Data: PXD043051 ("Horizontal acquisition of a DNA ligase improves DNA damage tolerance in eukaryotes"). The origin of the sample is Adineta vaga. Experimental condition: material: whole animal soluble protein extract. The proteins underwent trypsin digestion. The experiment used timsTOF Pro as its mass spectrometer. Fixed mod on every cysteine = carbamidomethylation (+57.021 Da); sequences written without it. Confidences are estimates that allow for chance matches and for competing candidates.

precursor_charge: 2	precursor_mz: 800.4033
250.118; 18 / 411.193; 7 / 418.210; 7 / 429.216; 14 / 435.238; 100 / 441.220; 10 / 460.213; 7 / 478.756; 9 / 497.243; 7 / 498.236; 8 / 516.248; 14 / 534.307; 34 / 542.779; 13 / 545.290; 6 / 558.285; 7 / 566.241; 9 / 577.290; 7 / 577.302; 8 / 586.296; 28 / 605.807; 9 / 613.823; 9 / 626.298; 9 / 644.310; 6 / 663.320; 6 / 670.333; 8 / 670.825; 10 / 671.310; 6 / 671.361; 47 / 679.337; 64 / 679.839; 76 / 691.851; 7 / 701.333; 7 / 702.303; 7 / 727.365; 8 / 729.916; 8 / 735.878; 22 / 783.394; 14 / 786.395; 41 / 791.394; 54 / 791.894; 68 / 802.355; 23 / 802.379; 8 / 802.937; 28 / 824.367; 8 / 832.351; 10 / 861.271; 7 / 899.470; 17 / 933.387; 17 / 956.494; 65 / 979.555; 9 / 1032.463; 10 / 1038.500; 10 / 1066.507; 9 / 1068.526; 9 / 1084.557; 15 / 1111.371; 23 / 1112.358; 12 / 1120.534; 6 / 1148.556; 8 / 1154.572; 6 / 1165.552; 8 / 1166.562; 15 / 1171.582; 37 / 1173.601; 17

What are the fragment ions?
418.210: y3-NH3; 429.216: b3; 435.238: y3; 478.756: y8++; 498.236: b4-H2O; 516.248: b4; 534.307: y4; 542.779: y9++; 577.290: y10-H2O++; 586.296: y10++; 626.298: b5-H2O; 644.310: b5; 670.333: y11-H2O++; 670.825: y11-NH3++; 671.361: y5; 679.337: y11++; 679.839: y11++ iso1; 701.333: b6; 727.365: y12-NH3++; 735.878: y12++; 786.395: y6; 791.394: prec-H2O++; 791.894: prec-NH3++; 899.470: y7; 956.494: y8; 1038.500: a9; 1066.507: b9; 1084.557: y9; 1148.556: b10-NH3; 1154.572: y10-NH3; 1165.552: b10; 1171.582: y10

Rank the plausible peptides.
EIWSQGIN[Deamidated]HVPYR
Probability correct: 0.99

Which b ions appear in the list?
b3, b4, b5, b6, b9 and b10.

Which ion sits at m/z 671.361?
Ion: y5. m/z: 671.361. Corresponds to the last 5 residues (HVPYR), charge 1+.

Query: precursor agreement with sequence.
By calculation the m/z is 800.3993, which means an error of +4.9 ppm.

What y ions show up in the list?
y3, y4, y5, y6, y7, y8, y9, y10, y11 and y12.